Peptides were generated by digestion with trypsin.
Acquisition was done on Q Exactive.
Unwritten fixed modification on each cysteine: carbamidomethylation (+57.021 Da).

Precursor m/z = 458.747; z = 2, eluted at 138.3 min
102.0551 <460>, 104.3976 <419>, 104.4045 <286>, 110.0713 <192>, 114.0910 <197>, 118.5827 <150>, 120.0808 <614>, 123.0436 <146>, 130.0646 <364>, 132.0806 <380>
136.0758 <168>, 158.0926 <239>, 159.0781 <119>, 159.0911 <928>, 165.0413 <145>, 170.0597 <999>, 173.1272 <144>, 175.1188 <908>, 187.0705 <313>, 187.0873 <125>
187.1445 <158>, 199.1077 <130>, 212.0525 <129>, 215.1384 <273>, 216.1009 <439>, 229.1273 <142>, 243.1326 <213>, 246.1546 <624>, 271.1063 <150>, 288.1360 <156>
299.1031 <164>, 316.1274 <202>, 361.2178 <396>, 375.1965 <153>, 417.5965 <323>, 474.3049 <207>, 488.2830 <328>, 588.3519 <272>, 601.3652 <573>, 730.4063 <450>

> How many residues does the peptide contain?
It has 7 residues.

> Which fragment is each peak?
mz,ion
102.0551,imm. E
158.0926,y1-NH3
159.0911,imm. W
175.1188,y1
229.1273,y2-NH3
246.1546,y2
288.1360,a2
316.1274,b2
375.1965,y3
488.2830,y4
601.3652,y5
730.4063,y6

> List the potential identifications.
WELLEAR [99%]

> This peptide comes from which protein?
ATP-binding protein Uup (uup, A0ABR4RAA0), residues 591 to 597.